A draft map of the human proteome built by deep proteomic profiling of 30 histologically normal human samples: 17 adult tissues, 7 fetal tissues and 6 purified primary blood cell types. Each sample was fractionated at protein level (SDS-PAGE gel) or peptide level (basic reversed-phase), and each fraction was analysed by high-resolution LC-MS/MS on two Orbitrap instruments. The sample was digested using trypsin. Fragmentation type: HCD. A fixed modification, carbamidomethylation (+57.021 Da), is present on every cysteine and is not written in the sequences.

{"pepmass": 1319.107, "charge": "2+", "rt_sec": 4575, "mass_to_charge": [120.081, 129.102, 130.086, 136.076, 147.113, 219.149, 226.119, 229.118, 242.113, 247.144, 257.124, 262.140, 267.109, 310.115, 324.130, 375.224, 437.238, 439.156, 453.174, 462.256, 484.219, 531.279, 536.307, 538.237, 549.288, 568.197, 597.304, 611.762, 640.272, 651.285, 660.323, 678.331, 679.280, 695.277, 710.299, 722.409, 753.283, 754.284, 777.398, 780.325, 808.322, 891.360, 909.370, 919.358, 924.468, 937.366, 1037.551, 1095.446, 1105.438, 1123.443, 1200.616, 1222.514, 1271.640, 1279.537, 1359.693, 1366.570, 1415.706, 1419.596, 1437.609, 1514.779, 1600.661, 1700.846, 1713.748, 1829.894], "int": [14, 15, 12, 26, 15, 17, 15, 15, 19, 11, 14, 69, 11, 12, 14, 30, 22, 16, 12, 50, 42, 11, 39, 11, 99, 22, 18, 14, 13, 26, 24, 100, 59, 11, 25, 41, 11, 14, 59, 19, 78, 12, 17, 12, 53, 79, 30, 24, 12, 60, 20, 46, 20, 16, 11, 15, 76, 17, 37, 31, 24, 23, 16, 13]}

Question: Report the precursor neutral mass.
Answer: 2636.199 Da [(m/z − 1.00728) × 2].

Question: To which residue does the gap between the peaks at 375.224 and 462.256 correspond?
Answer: The spacing of 87.032 matches serine (S), whose residue mass is 87.032.

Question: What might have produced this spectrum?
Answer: [+43.0058]-AAGQNGHEEWVGSAYLFVESSLDK 0.90

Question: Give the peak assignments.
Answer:
| m/z | ion |
|---|---|
| 147.113 | y1+ |
| 262.140 | y2+ |
| 375.224 | y3+ |
| 462.256 | y4+ |
| 549.288 | y5+ |
| 678.331 | y6+ |
| 777.398 | y7+ |
| 924.468 | y8+ |
| 1037.551 | y9+ |
| 1200.616 | y10+ |
| 1271.640 | y11+ |
| 1415.706 | y13+ |
| 1514.779 | y14+ |
| 1700.846 | y15+ |
| 1829.894 | y16+ |
| 679.280 | b7+ |
| 808.322 | b8+ |
| 937.366 | b9+ |
| 1123.443 | b10+ |
| 1222.514 | b11+ |
| 1279.537 | b12+ |
| 640.272 | b12++ |
| 1366.570 | b13+ |
| 1437.609 | b14+ |
| 1600.661 | b15+ |
| 1713.748 | b16+ |
| 129.102 | y1-H2O+ |
| 130.086 | y1-NH3+ |
| 531.279 | y5-H2O+ |
| 660.323 | y6-H2O+ |
| 919.358 | b9-H2O+ |
| 1105.438 | b10-H2O+ |
| 1419.596 | b14-H2O+ |
| 710.299 | b14-H2O++ |
| 219.149 | FV-CO internal |
| 229.118 | VE internal |
| 247.144 | FV internal |
| 257.124 | AGQ internal |
| 267.109 | HE internal |
| 324.130 | GHE internal |
| 453.174 | GHEE internal |
| 120.081 | immonium F |
| 136.076 | immonium Y |

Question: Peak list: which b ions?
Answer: b7, b8, b9, b10, b11, b12, b13, b14, b15 and b16.

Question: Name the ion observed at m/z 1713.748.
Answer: m/z 1713.748 is identified as b16+, representing the first 16 residues (AAGQNGHEEWVGSAYL), charge 1+.

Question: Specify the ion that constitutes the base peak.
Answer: At m/z 678.331: y6+, corresponding to the last 6 residues (ESSLDK), charge 1+.